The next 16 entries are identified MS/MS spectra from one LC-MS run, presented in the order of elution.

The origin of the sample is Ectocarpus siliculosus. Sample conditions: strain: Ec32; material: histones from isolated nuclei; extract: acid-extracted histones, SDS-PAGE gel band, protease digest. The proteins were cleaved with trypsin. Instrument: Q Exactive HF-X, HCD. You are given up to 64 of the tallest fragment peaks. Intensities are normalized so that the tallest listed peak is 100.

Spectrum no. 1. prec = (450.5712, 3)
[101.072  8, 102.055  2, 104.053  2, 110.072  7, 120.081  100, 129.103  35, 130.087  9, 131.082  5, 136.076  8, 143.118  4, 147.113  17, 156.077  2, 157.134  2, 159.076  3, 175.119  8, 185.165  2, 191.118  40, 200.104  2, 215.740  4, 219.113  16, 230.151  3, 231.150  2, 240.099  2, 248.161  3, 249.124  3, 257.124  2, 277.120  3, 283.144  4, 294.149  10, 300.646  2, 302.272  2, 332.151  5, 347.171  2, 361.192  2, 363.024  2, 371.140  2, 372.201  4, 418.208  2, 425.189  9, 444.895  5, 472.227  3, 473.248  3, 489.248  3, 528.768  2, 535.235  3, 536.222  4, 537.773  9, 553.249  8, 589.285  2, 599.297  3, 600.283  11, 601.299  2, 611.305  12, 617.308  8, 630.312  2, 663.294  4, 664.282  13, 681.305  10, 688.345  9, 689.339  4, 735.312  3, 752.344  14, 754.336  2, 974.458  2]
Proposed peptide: KFEMGRPAANTK
Match probability: 90%
Marked peaks: 102.055 -> imm. E, 104.053 -> imm. M, 120.081 -> imm. F, 129.103 -> y1-H2O, 130.087 -> y1-NH3, 147.113 -> y1, 230.151 -> y2-H2O, 248.161 -> y2, 257.124 -> internal-AAN, 444.895 -> p-NH3^3+, 473.248 -> y9^2+, 528.768 -> y10-H2O^2+, 537.773 -> y10^2+, 611.305 -> y11^2+
Apparently also in the isolation window: FAQQMM[Oxidation]K/2 at m/z 450.21, with 219.113 -> b2, 294.149 -> y2, 347.171 -> b3, 425.189 -> y3, 553.249 -> y4, 681.305 -> y5, 752.344 -> y6

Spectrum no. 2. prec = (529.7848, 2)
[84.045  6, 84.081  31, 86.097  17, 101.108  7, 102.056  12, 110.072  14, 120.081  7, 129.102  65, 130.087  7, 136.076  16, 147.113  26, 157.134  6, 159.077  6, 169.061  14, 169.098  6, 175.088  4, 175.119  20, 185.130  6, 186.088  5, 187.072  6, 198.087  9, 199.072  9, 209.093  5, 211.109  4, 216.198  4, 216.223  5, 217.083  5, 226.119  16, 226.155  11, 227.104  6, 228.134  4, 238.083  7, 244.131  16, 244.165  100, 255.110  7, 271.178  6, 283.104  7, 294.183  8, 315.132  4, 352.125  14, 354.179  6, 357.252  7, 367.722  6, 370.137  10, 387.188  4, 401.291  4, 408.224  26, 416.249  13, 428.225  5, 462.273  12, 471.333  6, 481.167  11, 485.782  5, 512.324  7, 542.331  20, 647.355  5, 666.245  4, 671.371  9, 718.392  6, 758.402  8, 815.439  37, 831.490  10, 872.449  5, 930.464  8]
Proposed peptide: KDPAANPAFK
Match probability: 99%
Marked peaks: 84.081 -> imm. K-NH3, 101.108 -> a1, 120.081 -> imm. F, 129.102 -> y1-H2O, 130.087 -> y1-NH3, 147.113 -> y1, 226.119 -> b2-H2O, 227.104 -> b2-NH3, 244.131 -> b2, 294.183 -> y2, 354.179 -> internal-PAAN, 408.224 -> y8^2+, 462.273 -> y4, 647.355 -> y6, 718.392 -> y7, 815.439 -> y8, 930.464 -> y9
Apparently also in the isolation window: EGGGSEGQIPK/2 at m/z 529.76, with 187.072 -> b2, 244.165 -> y2, 357.252 -> y3, 542.331 -> y5, 671.371 -> y6, 872.449 -> y9

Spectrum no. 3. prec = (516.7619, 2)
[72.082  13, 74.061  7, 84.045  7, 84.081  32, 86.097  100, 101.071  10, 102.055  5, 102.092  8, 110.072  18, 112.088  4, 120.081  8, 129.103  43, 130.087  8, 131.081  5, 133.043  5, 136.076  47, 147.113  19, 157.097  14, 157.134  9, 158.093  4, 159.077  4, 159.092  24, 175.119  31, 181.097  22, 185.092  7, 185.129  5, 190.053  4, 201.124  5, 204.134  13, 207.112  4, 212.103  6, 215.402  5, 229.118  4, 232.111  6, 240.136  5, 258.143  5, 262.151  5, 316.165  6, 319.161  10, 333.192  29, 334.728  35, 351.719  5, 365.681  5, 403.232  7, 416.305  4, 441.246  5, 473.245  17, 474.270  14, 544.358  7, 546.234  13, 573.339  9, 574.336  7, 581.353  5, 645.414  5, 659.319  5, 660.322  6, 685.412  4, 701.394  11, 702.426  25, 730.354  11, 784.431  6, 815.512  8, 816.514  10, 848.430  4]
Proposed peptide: SPM[Oxidation]QVALDR
Match probability: 99%
Marked peaks: 72.082 -> imm. V, 84.045 -> imm. Q-NH3, 86.097 -> imm. L/I, 101.071 -> imm. Q, 112.088 -> imm. R-NH3, 157.097 -> a2, 158.093 -> y1-NH3, 175.119 -> y1, 185.092 -> b2, 403.232 -> y3, 441.246 -> y8-CH4SO^2+, 473.245 -> y8^2+, 474.270 -> y4, 573.339 -> y5, 701.394 -> y6, 784.431 -> y7-CH4SO, 848.430 -> y7
Apparently also in the isolation window: KEQC[Carbamidomethyl]LALGTQLRK/3 at m/z 515.62, with 147.113 -> y1, 258.143 -> b2, 544.358 -> y4, 546.234 -> b4, 659.319 -> b5, 702.426 -> y6, 730.354 -> b6, 815.512 -> y7

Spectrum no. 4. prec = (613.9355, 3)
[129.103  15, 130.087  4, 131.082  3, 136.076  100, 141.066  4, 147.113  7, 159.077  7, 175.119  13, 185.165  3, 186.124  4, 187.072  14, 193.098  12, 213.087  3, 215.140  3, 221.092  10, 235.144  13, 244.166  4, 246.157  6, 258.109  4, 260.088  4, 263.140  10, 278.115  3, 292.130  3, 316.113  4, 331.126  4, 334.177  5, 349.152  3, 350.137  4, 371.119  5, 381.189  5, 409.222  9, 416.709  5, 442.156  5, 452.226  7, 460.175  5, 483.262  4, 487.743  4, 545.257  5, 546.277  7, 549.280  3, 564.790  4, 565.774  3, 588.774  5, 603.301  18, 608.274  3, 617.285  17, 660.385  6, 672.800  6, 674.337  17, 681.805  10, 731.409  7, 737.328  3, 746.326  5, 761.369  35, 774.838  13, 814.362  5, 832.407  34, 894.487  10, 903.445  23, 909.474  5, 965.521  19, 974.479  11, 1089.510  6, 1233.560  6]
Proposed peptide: AGYGEEGSDAAASAGHYAR
Match probability: 99%
Marked peaks: 131.082 -> internal-AS-CO, 136.076 -> imm. Y, 141.066 -> internal-AS-H2O, 159.077 -> internal-AS, 175.119 -> y1, 187.072 -> internal-GE, 193.098 -> internal-GY-CO, 221.092 -> internal-GY, 246.157 -> y2, 258.109 -> internal-DAA, 260.088 -> internal-GSD, 278.115 -> internal-GYG, 292.130 -> b3, 316.113 -> internal-GEE, 331.126 -> internal-GSDA, 349.152 -> b4, 350.137 -> internal-YGE, 381.189 -> y7^2+, 409.222 -> y3, 416.709 -> y8^2+, 452.226 -> y9^2+, 487.743 -> y10^2+, 545.257 -> y11^2+, 546.277 -> y4, 588.774 -> y12^2+, 603.301 -> y5, 608.274 -> y13-H2O^2+, 617.285 -> y13^2+, 672.800 -> y14-H2O^2+, 674.337 -> y6, 681.805 -> y14^2+, 737.328 -> y15-H2O^2+, 746.326 -> y15^2+, 761.369 -> y7, 774.838 -> y16^2+, 832.407 -> y8, 903.445 -> y9, 974.479 -> y10, 1089.510 -> y11, 1233.560 -> y13

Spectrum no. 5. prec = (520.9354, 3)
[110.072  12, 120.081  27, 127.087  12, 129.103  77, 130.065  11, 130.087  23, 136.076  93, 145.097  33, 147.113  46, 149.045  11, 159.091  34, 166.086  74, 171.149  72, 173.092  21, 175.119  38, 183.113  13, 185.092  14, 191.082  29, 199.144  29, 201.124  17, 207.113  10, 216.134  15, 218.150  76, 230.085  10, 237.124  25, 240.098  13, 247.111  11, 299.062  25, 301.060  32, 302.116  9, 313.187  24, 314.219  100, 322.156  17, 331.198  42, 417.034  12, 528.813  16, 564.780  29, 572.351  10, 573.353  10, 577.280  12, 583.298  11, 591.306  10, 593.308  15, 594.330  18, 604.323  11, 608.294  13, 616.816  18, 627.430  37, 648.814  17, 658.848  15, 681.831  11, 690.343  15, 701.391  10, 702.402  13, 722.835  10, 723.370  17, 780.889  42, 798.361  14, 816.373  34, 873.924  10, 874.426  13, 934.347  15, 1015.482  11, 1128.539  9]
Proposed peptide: VVFSPSKPDASDPSK
Match probability: 90%
Marked peaks: 120.081 -> imm. F, 129.103 -> y1-H2O, 130.087 -> y1-NH3, 147.113 -> y1, 171.149 -> a2, 199.144 -> b2, 216.134 -> y2-H2O, 313.187 -> y3-H2O, 331.198 -> y3, 564.780 -> y11^2+, 608.294 -> y12^2+, 681.831 -> y13^2+, 798.361 -> y8-H2O, 816.373 -> y8

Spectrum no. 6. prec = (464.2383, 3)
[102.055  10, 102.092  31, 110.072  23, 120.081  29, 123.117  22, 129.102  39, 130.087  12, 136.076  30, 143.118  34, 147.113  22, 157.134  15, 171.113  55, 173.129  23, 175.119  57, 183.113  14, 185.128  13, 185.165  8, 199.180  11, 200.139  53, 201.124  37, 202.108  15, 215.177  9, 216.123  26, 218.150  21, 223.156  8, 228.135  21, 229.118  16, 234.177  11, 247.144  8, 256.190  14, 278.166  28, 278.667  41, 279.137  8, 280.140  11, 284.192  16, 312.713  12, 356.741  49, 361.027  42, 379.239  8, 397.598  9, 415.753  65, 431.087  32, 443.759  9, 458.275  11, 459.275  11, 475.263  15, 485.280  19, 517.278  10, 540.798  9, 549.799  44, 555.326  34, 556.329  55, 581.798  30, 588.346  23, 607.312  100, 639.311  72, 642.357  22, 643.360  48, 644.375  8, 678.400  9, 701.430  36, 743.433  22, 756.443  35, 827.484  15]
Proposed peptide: IDEM[Oxidation]ELVVRDR
Match probability: 90%
Marked peaks: 102.055 -> imm. E, 175.119 -> y1, 201.124 -> a2, 229.118 -> b2, 379.239 -> y6^2+, 443.759 -> y7^2+, 485.280 -> y8-CH4SO^2+, 517.278 -> y8^2+, 549.799 -> y9-CH4SO^2+, 581.798 -> y9^2+, 607.312 -> y10-CH4SO^2+, 639.311 -> y10^2+, 644.375 -> y5

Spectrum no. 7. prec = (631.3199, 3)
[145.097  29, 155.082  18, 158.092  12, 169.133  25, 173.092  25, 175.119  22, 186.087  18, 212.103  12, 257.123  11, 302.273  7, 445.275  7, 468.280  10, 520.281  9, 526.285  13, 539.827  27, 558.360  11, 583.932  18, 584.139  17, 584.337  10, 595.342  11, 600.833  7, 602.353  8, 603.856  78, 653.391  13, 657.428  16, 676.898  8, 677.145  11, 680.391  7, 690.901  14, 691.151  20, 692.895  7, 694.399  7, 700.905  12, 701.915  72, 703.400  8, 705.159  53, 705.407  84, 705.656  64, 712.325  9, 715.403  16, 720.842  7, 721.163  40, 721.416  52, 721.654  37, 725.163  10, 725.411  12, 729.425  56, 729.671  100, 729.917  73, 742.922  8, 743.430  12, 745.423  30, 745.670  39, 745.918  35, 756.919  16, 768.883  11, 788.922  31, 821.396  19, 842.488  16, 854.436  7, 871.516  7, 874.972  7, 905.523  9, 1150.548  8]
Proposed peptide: NAAVIC[Carbamidomethyl]LTTVNKEDESK
Match probability: 90%
Marked peaks: 158.092 -> a2, 173.092 -> y3-H2O^2+, 186.087 -> b2, 257.123 -> b3, 768.883 -> y13^2+, 821.396 -> b15-NH3^2+, 1150.548 -> y10

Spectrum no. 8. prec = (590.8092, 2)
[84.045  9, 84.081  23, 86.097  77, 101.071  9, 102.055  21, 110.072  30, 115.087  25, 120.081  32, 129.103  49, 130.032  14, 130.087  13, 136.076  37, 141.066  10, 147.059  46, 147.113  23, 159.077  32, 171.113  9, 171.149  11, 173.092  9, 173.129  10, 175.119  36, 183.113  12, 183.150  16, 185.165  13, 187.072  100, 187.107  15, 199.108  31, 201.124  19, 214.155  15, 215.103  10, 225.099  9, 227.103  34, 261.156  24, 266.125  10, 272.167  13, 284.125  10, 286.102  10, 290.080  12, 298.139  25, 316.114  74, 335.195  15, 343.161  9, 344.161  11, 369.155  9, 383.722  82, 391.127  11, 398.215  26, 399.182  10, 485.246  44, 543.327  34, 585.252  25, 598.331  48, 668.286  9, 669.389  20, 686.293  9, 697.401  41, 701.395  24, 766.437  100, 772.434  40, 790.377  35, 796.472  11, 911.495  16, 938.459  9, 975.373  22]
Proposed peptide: GEEVPPIFHR
Match probability: 95%
Marked peaks: 84.045 -> imm. E-H2O, 86.097 -> imm. L/I, 102.055 -> imm. E, 110.072 -> imm. H, 120.081 -> imm. F, 159.077 -> a2, 175.119 -> y1, 187.072 -> b2, 316.114 -> b3, 335.195 -> y5^2+, 383.722 -> y6^2+, 669.389 -> y5, 766.437 -> y6
Apparently also in the isolation window: KM[Oxidation]LGETNPLASAPGTIR/3 at m/z 591.32, with 543.327 -> y5, 701.395 -> y7, 772.434 -> y8, 790.377 -> b7

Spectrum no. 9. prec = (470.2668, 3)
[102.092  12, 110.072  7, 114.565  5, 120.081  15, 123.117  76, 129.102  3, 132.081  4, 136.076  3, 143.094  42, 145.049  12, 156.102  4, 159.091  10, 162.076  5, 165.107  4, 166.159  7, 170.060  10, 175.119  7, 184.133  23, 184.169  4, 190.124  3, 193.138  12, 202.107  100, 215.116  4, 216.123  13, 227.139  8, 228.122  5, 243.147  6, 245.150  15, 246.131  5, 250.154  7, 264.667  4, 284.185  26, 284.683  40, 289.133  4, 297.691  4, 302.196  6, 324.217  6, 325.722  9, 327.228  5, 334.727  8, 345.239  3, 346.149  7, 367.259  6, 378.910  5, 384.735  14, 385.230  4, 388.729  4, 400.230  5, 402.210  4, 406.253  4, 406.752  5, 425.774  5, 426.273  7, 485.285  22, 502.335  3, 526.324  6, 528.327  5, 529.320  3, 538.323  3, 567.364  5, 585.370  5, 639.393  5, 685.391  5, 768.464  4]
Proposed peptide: WFVSLHHTLLR
Match probability: 90%
Marked peaks: 110.072 -> imm. H, 120.081 -> imm. F, 159.091 -> imm. W, 175.119 -> y1, 388.729 -> y6^2+, 502.335 -> y4, 529.320 -> y9-H2O^2+, 538.323 -> y9^2+, 639.393 -> y5

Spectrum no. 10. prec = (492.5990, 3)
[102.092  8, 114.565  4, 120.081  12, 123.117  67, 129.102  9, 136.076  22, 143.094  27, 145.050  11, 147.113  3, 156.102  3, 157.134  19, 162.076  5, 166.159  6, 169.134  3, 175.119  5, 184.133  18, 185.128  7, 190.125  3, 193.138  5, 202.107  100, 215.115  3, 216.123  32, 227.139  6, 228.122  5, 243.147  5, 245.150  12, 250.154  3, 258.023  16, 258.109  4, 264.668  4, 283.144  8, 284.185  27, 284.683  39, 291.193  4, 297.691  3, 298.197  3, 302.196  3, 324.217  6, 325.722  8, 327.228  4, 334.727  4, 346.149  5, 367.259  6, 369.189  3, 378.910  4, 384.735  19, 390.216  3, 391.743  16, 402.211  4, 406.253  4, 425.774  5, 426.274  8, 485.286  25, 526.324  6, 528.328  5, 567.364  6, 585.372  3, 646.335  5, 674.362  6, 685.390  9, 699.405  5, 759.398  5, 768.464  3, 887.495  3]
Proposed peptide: ALADAFKEDNIIR
Match probability: 90%
Marked peaks: 120.081 -> imm. F, 157.134 -> a2, 175.119 -> y1, 185.128 -> b2, 646.335 -> y11^2+, 759.398 -> y6, 887.495 -> y7

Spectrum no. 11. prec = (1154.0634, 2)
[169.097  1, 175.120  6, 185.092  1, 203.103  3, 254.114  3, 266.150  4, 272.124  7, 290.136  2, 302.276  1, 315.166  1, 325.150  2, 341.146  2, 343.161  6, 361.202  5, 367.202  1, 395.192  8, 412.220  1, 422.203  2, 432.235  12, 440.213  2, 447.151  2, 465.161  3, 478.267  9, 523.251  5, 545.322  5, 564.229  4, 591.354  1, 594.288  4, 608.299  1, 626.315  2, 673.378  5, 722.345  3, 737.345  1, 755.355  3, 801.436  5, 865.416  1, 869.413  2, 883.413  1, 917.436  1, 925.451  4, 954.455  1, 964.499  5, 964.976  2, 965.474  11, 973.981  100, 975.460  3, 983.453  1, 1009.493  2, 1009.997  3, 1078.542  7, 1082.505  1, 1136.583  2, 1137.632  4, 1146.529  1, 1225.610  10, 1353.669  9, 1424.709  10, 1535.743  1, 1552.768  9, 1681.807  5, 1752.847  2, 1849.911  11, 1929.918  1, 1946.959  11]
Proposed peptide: TTSAPPAEQAQFNYQQIAWR
Match probability: 99%
Marked peaks: 169.097 -> internal-AP, 175.120 -> y1, 185.092 -> b2-H2O, 203.103 -> b2, 266.150 -> internal-APP, 272.124 -> b3-H2O, 290.136 -> b3, 343.161 -> b4-H2O, 361.202 -> y2, 395.192 -> internal-PPAE, 432.235 -> y3, 440.213 -> b5-H2O, 523.251 -> internal-PPAEQ, 545.322 -> y4, 594.288 -> internal-PPAEQA, 608.299 -> b7-H2O, 626.315 -> b7, 673.378 -> y5, 737.345 -> b8-H2O, 755.355 -> b8, 801.436 -> y6, 883.413 -> b9, 925.451 -> y15^2+, 954.455 -> b10, 964.499 -> y7, 964.976 -> y16-H2O^2+, 965.474 -> y16-NH3^2+, 973.981 -> y16^2+, 1009.493 -> y17^2+, 1009.997 -> y17^2+ isotope, 1078.542 -> y8, 1082.505 -> b11, 1225.610 -> y9, 1353.669 -> y10, 1424.709 -> y11, 1535.743 -> y12-NH3, 1552.768 -> y12, 1681.807 -> y13, 1752.847 -> y14, 1849.911 -> y15

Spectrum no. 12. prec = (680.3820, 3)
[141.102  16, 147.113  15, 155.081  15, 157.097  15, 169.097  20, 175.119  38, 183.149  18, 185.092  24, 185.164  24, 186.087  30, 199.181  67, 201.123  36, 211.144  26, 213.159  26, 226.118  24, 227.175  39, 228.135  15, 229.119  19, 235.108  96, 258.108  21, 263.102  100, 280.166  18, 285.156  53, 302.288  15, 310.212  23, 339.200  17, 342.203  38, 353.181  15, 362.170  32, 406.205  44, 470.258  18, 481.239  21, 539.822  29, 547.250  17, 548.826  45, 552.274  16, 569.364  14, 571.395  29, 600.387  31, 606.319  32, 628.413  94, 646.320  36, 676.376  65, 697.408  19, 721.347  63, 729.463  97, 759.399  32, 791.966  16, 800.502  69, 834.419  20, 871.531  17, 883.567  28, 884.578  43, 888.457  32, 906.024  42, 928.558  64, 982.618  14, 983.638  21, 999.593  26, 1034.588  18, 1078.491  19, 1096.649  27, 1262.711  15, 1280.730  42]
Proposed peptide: DFVGQVLPSPAGAATGGLLLR
Match probability: 99%
Marked peaks: 141.102 -> internal-PA-CO, 157.097 -> internal-VG, 169.097 -> internal-PA, 175.119 -> y1, 183.149 -> internal-LP-CO, 185.092 -> internal-PS, 185.164 -> internal-VL-CO, 186.087 -> internal-GQ, 199.181 -> internal-LL-CO, 211.144 -> internal-LP, 213.159 -> internal-VL, 226.118 -> internal-PAG, 227.175 -> internal-LL, 228.135 -> internal-QV, 235.108 -> a2, 263.102 -> b2, 285.156 -> internal-VGQ, 310.212 -> internal-VLP, 353.181 -> internal-PSPA, 362.170 -> b3, 481.239 -> internal-PSPAGA, 539.822 -> y12-H2O^2+, 547.250 -> b5, 548.826 -> y12^2+, 571.395 -> y5, 628.413 -> y6, 646.320 -> b6, 697.408 -> y15^2+, 729.463 -> y7, 759.399 -> b7, 800.502 -> y8, 871.531 -> y9, 928.558 -> y10, 999.593 -> y11, 1096.649 -> y12, 1262.711 -> y14-H2O, 1280.730 -> y14

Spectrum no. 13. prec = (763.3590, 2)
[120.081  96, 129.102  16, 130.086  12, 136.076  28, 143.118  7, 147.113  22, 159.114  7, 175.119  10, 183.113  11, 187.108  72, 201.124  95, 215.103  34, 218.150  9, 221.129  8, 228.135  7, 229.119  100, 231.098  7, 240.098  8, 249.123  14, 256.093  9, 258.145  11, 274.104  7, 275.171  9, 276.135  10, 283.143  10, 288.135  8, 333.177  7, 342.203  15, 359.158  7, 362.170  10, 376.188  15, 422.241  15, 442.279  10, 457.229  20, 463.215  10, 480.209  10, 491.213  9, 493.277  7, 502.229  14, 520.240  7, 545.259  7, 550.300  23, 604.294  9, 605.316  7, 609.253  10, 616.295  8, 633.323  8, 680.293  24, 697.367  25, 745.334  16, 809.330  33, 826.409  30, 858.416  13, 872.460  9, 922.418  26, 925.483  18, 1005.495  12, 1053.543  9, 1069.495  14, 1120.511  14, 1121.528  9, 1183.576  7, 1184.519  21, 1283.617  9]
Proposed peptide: DLLDFLEAEM[Oxidation]DAK
Match probability: 99%
Marked peaks: 120.081 -> imm. F, 129.102 -> y1-H2O, 130.086 -> y1-NH3, 147.113 -> y1, 201.124 -> a2, 218.150 -> y2, 229.119 -> b2, 333.177 -> y3, 342.203 -> b3, 376.188 -> internal-LDF, 457.229 -> b4, 480.209 -> y4, 545.259 -> y5-CH4SO, 604.294 -> b5, 609.253 -> y5, 616.295 -> y6-CH4SO, 680.293 -> y6, 745.334 -> y7-CH4SO, 809.330 -> y7, 858.416 -> y8-CH4SO, 922.418 -> y8, 1069.495 -> y9, 1120.511 -> y10-CH4SO, 1184.519 -> y10
Apparently also in the isolation window: DVFTGIGSEVTEQVEFGAFQK/3 at m/z 763.37, with 215.103 -> b2, 275.171 -> y2, 362.170 -> b3, 422.241 -> y3, 493.277 -> y4, 520.240 -> b5, 550.300 -> y5, 633.323 -> b6, 697.367 -> y6, 826.409 -> y7, 925.483 -> y8, 1005.495 -> b10, 1053.543 -> y9

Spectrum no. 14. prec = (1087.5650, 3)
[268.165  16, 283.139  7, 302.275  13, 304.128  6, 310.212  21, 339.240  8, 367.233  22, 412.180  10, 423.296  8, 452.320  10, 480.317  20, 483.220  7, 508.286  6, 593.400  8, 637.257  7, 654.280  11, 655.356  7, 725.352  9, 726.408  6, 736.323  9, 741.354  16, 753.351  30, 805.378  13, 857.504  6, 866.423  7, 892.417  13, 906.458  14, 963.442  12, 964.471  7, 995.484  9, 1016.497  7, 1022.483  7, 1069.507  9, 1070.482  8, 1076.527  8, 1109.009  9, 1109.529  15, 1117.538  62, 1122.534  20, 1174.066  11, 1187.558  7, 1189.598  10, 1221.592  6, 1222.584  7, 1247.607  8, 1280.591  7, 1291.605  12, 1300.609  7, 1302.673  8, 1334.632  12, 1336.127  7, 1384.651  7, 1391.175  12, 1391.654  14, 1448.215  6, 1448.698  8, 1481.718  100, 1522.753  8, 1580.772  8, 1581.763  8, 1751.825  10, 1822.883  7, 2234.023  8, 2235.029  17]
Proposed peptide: GLPVILSSFLPGQEAGNVPYVTDNHFGLYR
Match probability: 99%
Marked peaks: 268.165 -> b3, 283.139 -> internal-PGQ, 310.212 -> internal-LPV, 339.240 -> a4, 367.233 -> b4, 412.180 -> internal-PGQE, 423.296 -> internal-LPVI, 452.320 -> a5, 480.317 -> b5, 483.220 -> internal-PGQEA, 508.286 -> y4, 593.400 -> b6, 655.356 -> y5, 741.354 -> y12^2+, 906.458 -> y7, 1109.009 -> y20-NH3^2+, 1117.538 -> y20^2+, 1122.534 -> y9, 1174.066 -> y21^2+, 1221.592 -> y10, 1247.607 -> y22^2+, 1334.632 -> y24^2+, 1384.651 -> y11, 1391.175 -> y25^2+, 1481.718 -> y12, 1580.772 -> y13, 1581.763 -> y13 isotope, 1751.825 -> y15, 1822.883 -> y16, 2234.023 -> y20, 2235.029 -> y20 isotope

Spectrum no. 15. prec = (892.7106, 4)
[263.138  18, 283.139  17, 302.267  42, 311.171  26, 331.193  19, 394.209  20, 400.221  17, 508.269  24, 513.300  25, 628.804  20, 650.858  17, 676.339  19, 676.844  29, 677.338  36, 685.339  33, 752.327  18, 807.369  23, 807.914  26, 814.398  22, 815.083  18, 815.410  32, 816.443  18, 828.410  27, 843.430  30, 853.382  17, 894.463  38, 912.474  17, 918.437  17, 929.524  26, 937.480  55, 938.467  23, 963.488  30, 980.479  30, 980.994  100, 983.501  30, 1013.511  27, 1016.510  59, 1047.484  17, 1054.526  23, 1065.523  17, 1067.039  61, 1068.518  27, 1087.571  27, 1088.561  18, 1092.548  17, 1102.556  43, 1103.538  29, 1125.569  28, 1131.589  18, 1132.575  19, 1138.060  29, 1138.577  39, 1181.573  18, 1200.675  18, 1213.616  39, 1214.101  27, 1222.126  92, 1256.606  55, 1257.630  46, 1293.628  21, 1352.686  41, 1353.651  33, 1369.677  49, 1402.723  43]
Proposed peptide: AALSAVAEAQAAAPAAATASSTAAQDAIGMVQAALDRR
Match probability: 90%
Marked peaks: 311.171 -> internal-AAAP, 513.300 -> b6, 650.858 -> y12^2+, 807.914 -> y15^2+, 815.083 -> y25^3+, 843.430 -> y16^2+, 894.463 -> b10-H2O, 912.474 -> b10, 937.480 -> y18^2+, 980.994 -> y19^2+, 983.501 -> b11, 1016.510 -> y20^2+, 1054.526 -> b12, 1067.039 -> y21^2+, 1102.556 -> y22^2+, 1125.569 -> b13, 1138.060 -> y23^2+, 1213.616 -> y25-NH3^2+, 1222.126 -> y25^2+, 1257.630 -> y26^2+

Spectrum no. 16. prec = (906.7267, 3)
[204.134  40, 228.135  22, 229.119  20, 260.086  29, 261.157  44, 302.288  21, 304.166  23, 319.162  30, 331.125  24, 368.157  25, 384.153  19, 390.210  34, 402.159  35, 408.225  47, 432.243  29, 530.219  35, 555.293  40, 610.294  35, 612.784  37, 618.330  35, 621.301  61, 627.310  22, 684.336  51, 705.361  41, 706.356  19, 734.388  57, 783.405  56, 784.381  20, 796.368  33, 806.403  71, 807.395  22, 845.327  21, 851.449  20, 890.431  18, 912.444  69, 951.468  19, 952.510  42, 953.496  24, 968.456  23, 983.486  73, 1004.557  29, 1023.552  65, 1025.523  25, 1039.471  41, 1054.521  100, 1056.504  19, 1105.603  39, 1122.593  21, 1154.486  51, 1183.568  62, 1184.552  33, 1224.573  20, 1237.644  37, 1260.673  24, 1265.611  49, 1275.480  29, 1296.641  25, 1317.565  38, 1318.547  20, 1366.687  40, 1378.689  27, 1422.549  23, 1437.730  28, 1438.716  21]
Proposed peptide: SGDAAQGEESLDDM[Oxidation]LEAAEVEFFGGK
Match probability: 99%
Marked peaks: 204.134 -> y2, 260.086 -> b3, 261.157 -> y3, 331.125 -> b4, 384.153 -> b5-H2O, 402.159 -> b5, 408.225 -> y4, 530.219 -> b6, 555.293 -> y5, 684.336 -> y6, 783.405 -> y7, 845.327 -> b9, 912.444 -> y8, 983.486 -> y9, 1054.521 -> y10, 1183.568 -> y11, 1275.480 -> b13, 1296.641 -> y12, 1422.549 -> b14
Apparently also in the isolation window: HTEPGVLSM[Oxidation]ANAGANTNGSQFFLC[Carbamidomethyl]TVVTSWLDGK/4 at m/z 907.18, with 319.162 -> y3, 368.157 -> b3, 432.243 -> y4, 618.330 -> y5, 621.301 -> b6, 705.361 -> y6, 734.388 -> b7, 806.403 -> y7, 968.456 -> b9, 1224.573 -> b12